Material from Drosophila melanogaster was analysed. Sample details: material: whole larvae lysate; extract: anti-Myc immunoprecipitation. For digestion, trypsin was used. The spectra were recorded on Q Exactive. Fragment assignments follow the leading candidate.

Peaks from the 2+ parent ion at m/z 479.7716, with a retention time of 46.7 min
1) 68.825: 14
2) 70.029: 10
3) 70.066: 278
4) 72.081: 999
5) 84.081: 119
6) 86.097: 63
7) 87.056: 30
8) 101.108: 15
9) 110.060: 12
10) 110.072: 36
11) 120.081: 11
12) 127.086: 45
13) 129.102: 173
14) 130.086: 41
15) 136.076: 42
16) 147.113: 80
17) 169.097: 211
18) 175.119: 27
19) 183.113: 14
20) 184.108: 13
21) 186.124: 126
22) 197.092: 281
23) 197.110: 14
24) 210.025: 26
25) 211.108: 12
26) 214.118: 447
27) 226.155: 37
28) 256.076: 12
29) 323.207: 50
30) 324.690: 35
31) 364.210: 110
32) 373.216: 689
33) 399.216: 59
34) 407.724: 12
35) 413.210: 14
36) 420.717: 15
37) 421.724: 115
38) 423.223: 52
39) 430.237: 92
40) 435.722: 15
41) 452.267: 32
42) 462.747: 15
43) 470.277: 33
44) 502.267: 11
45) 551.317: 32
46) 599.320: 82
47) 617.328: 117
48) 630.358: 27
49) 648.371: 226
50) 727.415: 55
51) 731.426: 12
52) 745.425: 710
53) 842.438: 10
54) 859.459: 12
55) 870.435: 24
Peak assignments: y1 +K at 147.113, y3 +FE at 423.223, y4 +K at 551.317, y5 +P at 648.371, y5(2+) at 324.690, y6 +P at 745.425, y6(2+) at 373.216, y7 +N at 859.459, y7(2+) at 430.237, b2 +VN at 214.118, y1-18 at 129.102, y1-17 at 130.086, y5-18 at 630.358, y6-18 at 727.415, y6-18(2+) at 364.210, y7-17 at 842.438, y7-17(2+) at 421.724, b2-17 at 197.092, a2 at 186.124, internal-PK at 226.155, internal-PPK at 323.207, internal-PPKF at 470.277, internal-PKFE at 502.267, internal-PPKFE at 599.320, imm. P at 70.066, imm. V at 72.081, imm. K-17 at 84.081, imm. N at 87.056, imm. K at 101.108, imm. F at 120.081
Sequences that fit:
  VNPPKFEK | 0.99
Modifications: none | Formula: C45H71N11O12 | Theoretical neutral mass: 957.5284 Da | Mass error: +0.3 ppm | Share of listed intensity explained: 85% | Bonds covered: 6 of 7 | Protein: Myosin heavy chain, muscle (Mhc, P05661) | Organism: Drosophila melanogaster | Measured neutral mass: 957.529 Da